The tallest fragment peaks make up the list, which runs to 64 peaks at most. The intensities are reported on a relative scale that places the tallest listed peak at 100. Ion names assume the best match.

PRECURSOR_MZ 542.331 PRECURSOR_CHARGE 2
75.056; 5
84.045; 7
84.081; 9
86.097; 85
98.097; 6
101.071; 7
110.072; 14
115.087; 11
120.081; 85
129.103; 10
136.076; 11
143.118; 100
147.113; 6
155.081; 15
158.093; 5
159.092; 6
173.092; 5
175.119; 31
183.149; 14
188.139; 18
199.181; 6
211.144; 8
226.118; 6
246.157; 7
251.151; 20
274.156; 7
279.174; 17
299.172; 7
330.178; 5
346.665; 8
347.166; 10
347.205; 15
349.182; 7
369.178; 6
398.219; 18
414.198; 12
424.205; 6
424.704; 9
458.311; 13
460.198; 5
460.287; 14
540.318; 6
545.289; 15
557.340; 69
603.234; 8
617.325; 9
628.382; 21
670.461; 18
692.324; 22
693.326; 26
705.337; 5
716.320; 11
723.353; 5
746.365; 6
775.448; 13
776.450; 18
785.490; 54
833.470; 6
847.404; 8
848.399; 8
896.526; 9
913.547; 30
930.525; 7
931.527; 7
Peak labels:
mz,ion
175.119,y1 +R
458.311,y4 +GIL
670.461,y6 +IV
785.490,y7 +D
913.547,y8 +Q
299.172,b2 +(cam)-IQ
414.198,b3 +D
158.093,y1-NH3
896.526,y8-NH3
143.118,a1
84.045,immonium Q-NH3
86.097,immonium L/I
101.071,immonium Q
Top hit: (cam)-IQDIVGILR
Conf.: 90%
PTMs: carbamidomethylation on the N-terminus | Theoretical neutral mass: 1082.6448 Da | Backbone bonds with an ion: 5 of 8 | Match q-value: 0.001 | Protein's organism: Homo sapiens | Residues the ladder does not order: I4-V5, G6-L8

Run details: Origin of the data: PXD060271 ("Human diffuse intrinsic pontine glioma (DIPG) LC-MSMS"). Sample source (organism): Homo sapiens. Enzyme used for proteolysis: trypsin. Spectra were recorded on Q Exactive HF using HCD fragmentation.